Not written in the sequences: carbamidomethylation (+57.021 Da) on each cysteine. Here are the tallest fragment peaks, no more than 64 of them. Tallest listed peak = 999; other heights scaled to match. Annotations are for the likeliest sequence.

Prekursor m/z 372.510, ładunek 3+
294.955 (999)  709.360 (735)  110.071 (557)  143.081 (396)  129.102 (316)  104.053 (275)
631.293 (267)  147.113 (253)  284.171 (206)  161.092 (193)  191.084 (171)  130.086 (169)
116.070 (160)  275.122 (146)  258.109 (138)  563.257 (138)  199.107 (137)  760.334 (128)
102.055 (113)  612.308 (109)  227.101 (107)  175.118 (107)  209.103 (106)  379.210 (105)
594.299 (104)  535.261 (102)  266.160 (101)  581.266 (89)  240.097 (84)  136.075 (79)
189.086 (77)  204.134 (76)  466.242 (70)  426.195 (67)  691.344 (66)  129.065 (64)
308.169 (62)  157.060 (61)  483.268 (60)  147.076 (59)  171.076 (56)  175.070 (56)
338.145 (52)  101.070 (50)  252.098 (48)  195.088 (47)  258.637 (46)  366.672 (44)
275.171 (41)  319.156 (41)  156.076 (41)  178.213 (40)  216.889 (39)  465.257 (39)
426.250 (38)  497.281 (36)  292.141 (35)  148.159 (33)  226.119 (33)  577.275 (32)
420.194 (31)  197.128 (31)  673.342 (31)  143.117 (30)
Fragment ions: 101.07 = immonium Q, 102.06 = immonium E, 104.05 = immonium M, 110.07 = immonium H, 129.10 = y1-H2O, 130.09 = y1-NH3, 147.11 = y1, 161.09 = a2, 171.08 = b2-H2O, 189.09 = b2, 258.11 = b3-H2O, 266.16 = y2-H2O, 284.17 = y2, 426.20 = PEQA internal, 465.26 = y4-H2O, 466.24 = y4-NH3, 483.27 = y4, 563.26 = PEQAH internal, 594.30 = y5-H2O, 612.31 = y5, 691.34 = y6-H2O, 709.36 = y6
Ranking:
1) TSSMPEQAHK [99%]
Modified residues: none; Formula: C45H74N14O17S; Matched intensity: 47%; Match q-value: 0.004; Neutral mass: 1114.508 Da; Order not fixed by the main ion series: T1-S2, S3-M4, Q7-A8

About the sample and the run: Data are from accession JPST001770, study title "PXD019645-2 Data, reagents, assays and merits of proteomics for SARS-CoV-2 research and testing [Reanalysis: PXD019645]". Digest: trypsin. MS used: Orbitrap Fusion Lumos.